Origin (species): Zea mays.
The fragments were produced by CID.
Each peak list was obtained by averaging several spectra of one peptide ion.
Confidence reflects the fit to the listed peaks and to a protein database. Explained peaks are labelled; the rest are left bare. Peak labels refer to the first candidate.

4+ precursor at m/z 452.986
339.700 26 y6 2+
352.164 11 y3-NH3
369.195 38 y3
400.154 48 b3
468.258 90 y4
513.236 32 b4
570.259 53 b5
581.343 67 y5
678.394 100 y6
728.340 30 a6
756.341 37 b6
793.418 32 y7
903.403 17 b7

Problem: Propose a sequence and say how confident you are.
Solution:
* DFHLGWFLDPIVHGR, probability 99%

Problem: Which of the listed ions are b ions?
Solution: b3, b4, b5, b6 and b7.

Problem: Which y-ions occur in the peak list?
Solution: y3, y4, y5, y6 and y7.